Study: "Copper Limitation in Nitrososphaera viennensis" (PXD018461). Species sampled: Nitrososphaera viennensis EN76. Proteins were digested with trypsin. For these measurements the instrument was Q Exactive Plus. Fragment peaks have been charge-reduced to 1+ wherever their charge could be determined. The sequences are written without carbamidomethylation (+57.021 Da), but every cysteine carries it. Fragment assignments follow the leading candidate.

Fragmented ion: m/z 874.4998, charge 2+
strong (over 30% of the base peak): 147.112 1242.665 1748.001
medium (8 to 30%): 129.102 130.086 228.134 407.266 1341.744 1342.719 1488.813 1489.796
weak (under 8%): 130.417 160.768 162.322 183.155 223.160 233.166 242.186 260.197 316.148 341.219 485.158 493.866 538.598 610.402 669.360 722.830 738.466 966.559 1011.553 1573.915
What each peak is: 147.112 [y1], 260.197 [y2], 407.266 [y3], 228.134 [b2], 341.219 [b3], 610.402 [b5], 738.466 [b6], 966.559 [b8], 1242.665 [b10], 1341.744 [b11], 1488.813 [b12], 130.086 [y1-NH3], 242.186 [y2-H2O], 1573.915 [y13-H2O], 129.102 [a1], 1748.001 [parent]
Matches:
1. (+43.01)-LAILRQPMFEVFIK (85%)
Modified residues: carbamylation on the N-terminus
Monoisotopic mass: 1746.9855 Da
Error: -0.2 ppm
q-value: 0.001
From protein: Uncharacterized protein (NVIE_005330, A0A060HDC1)
Location: 186-199
Protein's organism: Nitrososphaera viennensis
Measured neutral mass: 1746.985 Da